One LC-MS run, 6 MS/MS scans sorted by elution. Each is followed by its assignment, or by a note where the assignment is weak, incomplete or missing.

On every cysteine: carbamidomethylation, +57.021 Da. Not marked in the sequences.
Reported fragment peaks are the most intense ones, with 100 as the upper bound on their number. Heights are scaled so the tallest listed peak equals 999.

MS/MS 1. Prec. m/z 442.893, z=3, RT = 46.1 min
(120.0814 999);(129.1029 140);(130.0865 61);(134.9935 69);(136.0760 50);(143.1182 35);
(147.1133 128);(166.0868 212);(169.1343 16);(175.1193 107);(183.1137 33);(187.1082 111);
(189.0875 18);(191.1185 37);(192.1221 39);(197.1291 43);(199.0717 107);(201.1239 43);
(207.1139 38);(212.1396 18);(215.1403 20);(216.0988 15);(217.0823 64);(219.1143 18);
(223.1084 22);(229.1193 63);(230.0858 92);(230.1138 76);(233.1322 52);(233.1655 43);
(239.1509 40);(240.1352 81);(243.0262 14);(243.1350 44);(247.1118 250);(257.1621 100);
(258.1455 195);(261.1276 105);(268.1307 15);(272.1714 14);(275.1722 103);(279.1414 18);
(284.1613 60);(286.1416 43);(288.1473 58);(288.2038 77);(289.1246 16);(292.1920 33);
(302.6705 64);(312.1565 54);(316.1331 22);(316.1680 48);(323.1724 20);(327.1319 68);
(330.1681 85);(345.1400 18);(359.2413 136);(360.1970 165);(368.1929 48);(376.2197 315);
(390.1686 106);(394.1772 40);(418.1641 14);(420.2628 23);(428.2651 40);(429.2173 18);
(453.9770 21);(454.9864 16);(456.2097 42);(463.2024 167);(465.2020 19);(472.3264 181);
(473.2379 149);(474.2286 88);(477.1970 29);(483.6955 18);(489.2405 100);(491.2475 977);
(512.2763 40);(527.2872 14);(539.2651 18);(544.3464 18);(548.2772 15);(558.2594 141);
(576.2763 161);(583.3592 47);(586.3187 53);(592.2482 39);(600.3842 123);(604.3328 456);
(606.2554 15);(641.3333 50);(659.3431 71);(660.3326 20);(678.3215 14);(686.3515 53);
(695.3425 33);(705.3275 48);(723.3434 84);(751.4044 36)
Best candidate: VM[Oxidation]LESFIDTQK - 99%
Mods: oxidation on M2; Calculated monoisotopic mass: 1325.6537 Da; Matched intensity: 68%; From protein: DNA replication licensing factor MCM2 (MCM2, P49736); Neutral mass: 1325.657 Da
Annotated peaks:
imm F	120.08
y1-H2O	129.10
y1-NH3	130.09
y1	147.11
b2-CH4SO	183.11
ES-CO internal	189.09
ES-H2O internal	199.07
ID-CO internal	201.12
LE-CO internal	215.14
ES internal	217.08
a2	219.11
ID internal	229.12
TQ internal	230.11
M[Oxidation]L-CO internal	233.13
LE internal	243.14
b2	247.11
y2-H2O	257.16
y2-NH3	258.15
M[Oxidation]L internal	261.13
y2	275.17
y5++	302.67
LES-H2O internal	312.16
DTQ-H2O internal	327.13
LES internal	330.17
DTQ internal	345.14
b3	360.20
y3	376.22
M[Oxidation]LE internal	390.17
y4-H2O	473.24
b4	489.24
y4	491.25
b5-CH4SO	512.28
a5	548.28
b5-H2O	558.26
b5	576.28
y5-H2O	586.32
y5	604.33
b6-CH4SO	659.34
a6	695.34
b6-H2O	705.33
b6	723.34
y6	751.40

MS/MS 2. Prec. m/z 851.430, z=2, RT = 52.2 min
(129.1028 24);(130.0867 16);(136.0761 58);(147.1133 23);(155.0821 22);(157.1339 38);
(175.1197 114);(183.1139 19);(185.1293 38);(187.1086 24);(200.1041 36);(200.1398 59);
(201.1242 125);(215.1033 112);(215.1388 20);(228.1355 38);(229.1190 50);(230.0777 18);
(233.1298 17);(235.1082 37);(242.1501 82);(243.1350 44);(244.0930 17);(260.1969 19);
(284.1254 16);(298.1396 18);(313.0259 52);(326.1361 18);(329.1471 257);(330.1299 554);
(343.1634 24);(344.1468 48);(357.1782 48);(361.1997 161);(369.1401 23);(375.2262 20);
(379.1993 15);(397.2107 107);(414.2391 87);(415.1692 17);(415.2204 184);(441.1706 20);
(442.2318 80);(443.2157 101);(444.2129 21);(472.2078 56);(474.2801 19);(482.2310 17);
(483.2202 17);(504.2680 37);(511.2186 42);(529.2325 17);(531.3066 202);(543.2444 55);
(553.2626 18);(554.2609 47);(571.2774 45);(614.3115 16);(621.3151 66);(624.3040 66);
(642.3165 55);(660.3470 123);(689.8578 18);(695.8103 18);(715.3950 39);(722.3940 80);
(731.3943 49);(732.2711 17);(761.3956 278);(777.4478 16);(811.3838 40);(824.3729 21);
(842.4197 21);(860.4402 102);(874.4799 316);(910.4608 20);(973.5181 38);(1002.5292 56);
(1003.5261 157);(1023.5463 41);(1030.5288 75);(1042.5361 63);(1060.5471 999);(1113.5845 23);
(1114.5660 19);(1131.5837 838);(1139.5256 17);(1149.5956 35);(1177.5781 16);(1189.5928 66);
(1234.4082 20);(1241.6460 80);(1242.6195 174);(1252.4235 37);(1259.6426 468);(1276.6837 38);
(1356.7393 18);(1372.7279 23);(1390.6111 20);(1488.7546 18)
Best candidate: VDN[Deamidated]IQAGELTEGIWR - 99%
Mods: deamidation on N3; Calculated monoisotopic mass: 1700.8370 Da; Matched intensity: 70%; From protein: FACT complex subunit SSRP1 (SSRP1, Q08945); Neutral mass: 1700.845 Da
Annotated peaks:
y1	175.12
a2	187.11
QA internal	200.10
N[Deamidated]I-CO internal	201.12
b2	215.10
LT internal	215.14
N[Deamidated]I internal	229.12
IQ internal	242.15
EL internal	243.14
b3	330.13
DN[Deamidated]I internal	344.15
N[Deamidated]IQ internal	357.18
y2	361.20
a4	415.22
b4	443.22
DN[Deamidated]IQ internal	472.21
y3	474.28
y4	531.31
b5-H2O	553.26
b5	571.28
y11-H2O++	621.32
b6-H2O	624.30
b6	642.32
y5	660.35
y6	761.40
prec-H2O++	842.42
y7	874.48
y8	1003.53
y9-H2O	1042.54
y9	1060.55
y10-NH3	1114.57
y10	1131.58
y11-NH3	1242.62
y11	1259.64
y12	1372.73

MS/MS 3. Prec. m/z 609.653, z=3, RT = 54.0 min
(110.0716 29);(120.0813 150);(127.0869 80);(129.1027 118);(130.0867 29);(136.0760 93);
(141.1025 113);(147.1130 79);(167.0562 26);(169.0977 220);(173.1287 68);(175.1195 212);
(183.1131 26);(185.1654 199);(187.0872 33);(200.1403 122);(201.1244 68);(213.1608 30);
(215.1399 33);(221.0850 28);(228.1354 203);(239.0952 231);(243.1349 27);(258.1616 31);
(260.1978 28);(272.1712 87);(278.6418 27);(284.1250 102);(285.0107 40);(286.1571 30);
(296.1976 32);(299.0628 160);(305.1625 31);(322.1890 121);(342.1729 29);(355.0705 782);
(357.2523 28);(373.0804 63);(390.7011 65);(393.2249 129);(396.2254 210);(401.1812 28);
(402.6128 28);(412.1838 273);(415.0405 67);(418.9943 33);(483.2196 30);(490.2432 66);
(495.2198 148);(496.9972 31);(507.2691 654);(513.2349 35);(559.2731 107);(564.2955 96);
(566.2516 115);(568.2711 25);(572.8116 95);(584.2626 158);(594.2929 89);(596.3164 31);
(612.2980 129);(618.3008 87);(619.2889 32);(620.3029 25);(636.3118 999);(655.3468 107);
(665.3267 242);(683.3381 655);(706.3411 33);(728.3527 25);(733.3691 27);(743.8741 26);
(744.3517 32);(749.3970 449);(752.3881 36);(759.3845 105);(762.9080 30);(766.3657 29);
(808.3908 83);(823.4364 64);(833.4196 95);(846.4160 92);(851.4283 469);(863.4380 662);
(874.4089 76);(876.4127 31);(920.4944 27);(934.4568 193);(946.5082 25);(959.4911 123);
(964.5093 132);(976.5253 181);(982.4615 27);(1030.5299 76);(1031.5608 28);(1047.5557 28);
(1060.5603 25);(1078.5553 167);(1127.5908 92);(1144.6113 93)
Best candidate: APGEQTVPALNLQ[Deamidated]NAFR - 98%
Mods: deamidation on Q13; Calculated monoisotopic mass: 1825.9323 Da; Matched intensity: 67%; From protein: FACT complex subunit SPT16 (SUPT16H, Q9Y5B9); Neutral mass: 1825.937 Da
Annotated peaks:
imm F	120.08
a2	141.10
b2	169.10
TV-CO internal	173.13
y1	175.12
TV-H2O internal	183.11
LN-CO internal	200.14
TV internal	201.12
LQ[Deamidated]-CO internal	215.14
LN internal	228.14
LQ[Deamidated] internal	243.13
PGE internal	284.13
y2-NH3	305.16
y2	322.19
y3	393.22
PALN internal	396.23
PGEQ internal	412.18
b5	483.22
y4-NH3	490.24
y4	507.27
PGEQT internal	513.23
y10-NH3++	564.30
y10++	572.81
b6	584.26
PGEQTV internal	612.30
y5-NH3	619.29
y5	636.31
a7	655.35
b7-H2O	665.33
b7	683.34
y6	749.40
a9	823.44
b9-H2O	833.42
y7-NH3	846.42
b9	851.43
y7	863.44
b10-H2O	946.51
y8-NH3	959.49
b10	964.51
y8	976.53
y9-NH3	1030.53
y9	1047.56
b11	1078.56
y10-NH3	1127.59
y10	1144.61

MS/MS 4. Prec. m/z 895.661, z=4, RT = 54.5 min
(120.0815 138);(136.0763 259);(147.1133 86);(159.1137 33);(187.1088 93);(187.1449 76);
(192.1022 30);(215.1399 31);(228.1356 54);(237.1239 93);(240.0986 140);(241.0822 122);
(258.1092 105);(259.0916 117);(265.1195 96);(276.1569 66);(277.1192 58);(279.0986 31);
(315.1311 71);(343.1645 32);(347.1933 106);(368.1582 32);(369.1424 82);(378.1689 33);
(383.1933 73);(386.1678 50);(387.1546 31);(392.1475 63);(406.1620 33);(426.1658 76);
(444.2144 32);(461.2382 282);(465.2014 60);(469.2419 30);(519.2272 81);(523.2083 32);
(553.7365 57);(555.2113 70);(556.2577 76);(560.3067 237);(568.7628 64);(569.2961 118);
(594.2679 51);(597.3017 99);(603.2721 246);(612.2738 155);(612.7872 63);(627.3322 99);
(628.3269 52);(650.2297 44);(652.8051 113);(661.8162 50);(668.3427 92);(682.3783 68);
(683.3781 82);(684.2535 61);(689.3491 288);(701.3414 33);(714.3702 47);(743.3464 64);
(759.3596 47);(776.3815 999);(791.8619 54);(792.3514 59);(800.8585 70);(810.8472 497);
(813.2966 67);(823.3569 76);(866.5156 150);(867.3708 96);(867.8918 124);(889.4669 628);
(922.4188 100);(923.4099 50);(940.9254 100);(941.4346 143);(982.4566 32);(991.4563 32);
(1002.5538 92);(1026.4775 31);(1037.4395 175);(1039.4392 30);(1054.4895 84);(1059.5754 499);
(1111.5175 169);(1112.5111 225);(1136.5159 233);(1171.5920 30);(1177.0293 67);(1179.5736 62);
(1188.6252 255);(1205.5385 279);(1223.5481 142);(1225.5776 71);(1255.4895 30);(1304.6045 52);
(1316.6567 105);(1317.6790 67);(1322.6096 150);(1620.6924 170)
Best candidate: YTEEGKDVDVSVYDFEEEQQEGLLSEVNAEK with an M+1 precursor - 80%; else YTEEGKDVDVSVYDFEEEQ[Deamidated]QEGLLSEVNAEK - 5%; else something unlisted - 15%
Deamidation and a 13C precursor both add about 1 Da.
From protein: Transcriptional repressor CTCF (CTCF, P49711); Neutral mass: 3578.615 Da (M+1 peak)
Annotated peaks for the first candidate:
imm F	120.08
imm Y	136.08
y1	147.11
VS-CO internal	159.11
VS internal	187.11
a2	237.12
EQ-H2O internal	240.10
EE-H2O internal	241.08
EQ internal	258.11
EE internal	259.09
b2	265.12
y2	276.16
FE internal	277.12
YD internal	279.10
QEG internal	315.13
EVN internal	343.16
y3	347.19
EQQ-H2O internal	368.16
EEQ-H2O internal	369.14
VYD internal	378.17
EQQ internal	386.17
EEQ internal	387.15
DFE internal	392.15
FEE internal	406.16
YDF internal	426.17
y4-NH3	444.21
y4	461.24
SVYD internal	465.20
b9++	519.23
b4	523.21
YDFE internal	555.21
y5	560.31
b10++	568.76
b11-H2O++	603.27
b11++	612.27
b12-H2O++	652.81
b12++	661.82
y6	689.35
b13++	743.35
y7-NH3	759.36
y7	776.38
b14-H2O++	791.86
b14-NH3++	792.35
b14++	800.86
b7	823.36
y8	889.47
b8	922.42
y9	1002.55
b9	1037.44
y10	1059.58
b10	1136.52
y11-NH3	1171.59
y11	1188.63
b11-H2O	1205.54
b11	1223.55
b12-H2O	1304.60
b12	1322.61

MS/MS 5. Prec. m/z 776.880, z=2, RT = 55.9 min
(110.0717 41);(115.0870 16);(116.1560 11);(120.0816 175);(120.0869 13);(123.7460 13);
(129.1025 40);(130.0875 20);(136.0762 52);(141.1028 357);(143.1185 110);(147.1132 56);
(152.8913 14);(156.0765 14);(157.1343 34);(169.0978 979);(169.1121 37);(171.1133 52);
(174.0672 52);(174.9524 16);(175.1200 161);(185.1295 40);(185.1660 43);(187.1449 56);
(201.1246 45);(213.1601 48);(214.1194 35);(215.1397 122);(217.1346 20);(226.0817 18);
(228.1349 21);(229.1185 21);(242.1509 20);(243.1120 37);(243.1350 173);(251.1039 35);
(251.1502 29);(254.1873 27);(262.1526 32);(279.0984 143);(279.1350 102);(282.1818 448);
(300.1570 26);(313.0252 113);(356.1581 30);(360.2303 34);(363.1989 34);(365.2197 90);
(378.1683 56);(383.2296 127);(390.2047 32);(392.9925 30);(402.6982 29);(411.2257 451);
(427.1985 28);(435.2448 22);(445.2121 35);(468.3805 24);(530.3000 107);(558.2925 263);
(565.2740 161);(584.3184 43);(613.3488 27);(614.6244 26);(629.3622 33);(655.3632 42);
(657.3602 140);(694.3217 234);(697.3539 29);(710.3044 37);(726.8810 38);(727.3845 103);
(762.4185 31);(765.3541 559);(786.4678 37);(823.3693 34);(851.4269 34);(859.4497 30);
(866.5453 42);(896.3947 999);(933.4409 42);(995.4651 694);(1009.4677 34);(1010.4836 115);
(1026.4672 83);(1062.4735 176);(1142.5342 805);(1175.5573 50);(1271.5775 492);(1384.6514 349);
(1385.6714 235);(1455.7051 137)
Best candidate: PALEFVMAEW[Oxidation]TSR - 99%
Mods: oxidation on W10; Calculated monoisotopic mass: 1551.7392 Da; Matched intensity: 73%; From protein: Importin-9 (IPO9, Q96P70); Neutral mass: 1551.745 Da
Annotated peaks:
imm F	120.08
a2	141.10
AL-CO internal	157.13
b2	169.10
y1	175.12
AL internal	185.13
LE-CO internal	215.14
LE internal	243.14
a3	254.19
y2	262.15
b3	282.18
y3	363.20
a4	383.23
LEF internal	390.20
b4	411.23
a5	530.30
b5	558.29
y4	565.27
b6	657.36
y5	694.32
y6	765.35
b8	859.45
y7	896.39
y8	995.47
y9	1142.53
y10	1271.58
y11	1384.65
y12	1455.71

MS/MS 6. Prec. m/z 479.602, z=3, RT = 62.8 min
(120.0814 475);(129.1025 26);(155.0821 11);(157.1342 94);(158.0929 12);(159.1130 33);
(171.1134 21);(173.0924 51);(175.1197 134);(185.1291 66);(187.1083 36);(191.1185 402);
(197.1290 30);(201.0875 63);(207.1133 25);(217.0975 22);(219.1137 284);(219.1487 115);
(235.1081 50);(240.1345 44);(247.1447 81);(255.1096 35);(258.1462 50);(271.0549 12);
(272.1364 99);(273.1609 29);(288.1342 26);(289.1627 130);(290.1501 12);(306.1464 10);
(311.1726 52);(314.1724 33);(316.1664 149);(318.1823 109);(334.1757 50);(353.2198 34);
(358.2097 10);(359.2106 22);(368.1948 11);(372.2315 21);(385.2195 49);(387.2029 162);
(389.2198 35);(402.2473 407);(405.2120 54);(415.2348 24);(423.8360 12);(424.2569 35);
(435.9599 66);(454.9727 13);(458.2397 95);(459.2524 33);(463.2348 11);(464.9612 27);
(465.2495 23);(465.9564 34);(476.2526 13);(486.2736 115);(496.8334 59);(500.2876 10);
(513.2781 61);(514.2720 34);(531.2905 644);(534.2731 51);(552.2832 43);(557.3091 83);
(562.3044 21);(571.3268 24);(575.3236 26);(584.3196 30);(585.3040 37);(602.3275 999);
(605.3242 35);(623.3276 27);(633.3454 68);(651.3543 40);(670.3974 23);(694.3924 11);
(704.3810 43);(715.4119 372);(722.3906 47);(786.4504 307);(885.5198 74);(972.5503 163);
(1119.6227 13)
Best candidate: AFVFSVALAEINR - 99%
Mods: none; Calculated monoisotopic mass: 1435.7823 Da; Matched intensity: 82%; From protein: UPF0547 protein C16orf87 (C16orf87, Q6PH81); Neutral mass: 1435.784 Da
Annotated peaks:
imm F	120.08
AL-CO internal	157.13
y1-NH3	158.09
SV-CO internal	159.11
VA internal	171.11
AE-CO internal	173.09
y1	175.12
AL internal	185.13
SV internal	187.11
a2	191.12
AE internal	201.09
FS-CO internal	207.11
FS-H2O internal	217.10
b2	219.11
FV-CO internal	219.15
FS internal	235.11
SVA-H2O internal	240.13
FV internal	247.14
SVA internal	258.15
y2-NH3	272.14
y2	289.16
LAE internal	314.17
VFS-H2O internal	316.17
b3	318.18
VFS internal	334.18
y6++	358.21
y3-NH3	385.22
y3	402.25
FSVA internal	405.21
b4	465.25
y4-H2O	513.28
y4	531.29
b5-H2O	534.27
b5	552.28
y5-H2O	584.32
y5-NH3	585.30
y5	602.33
b6-H2O	633.35
b6	651.35
a7	694.39
b7-H2O	704.38
y6	715.41
b7	722.39
y7	786.45
y8	885.52
y9	972.55
y10	1119.62

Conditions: Sampled organism(s): Homo sapiens. Digested with trypsin. MS/MS fragmentation: HCD.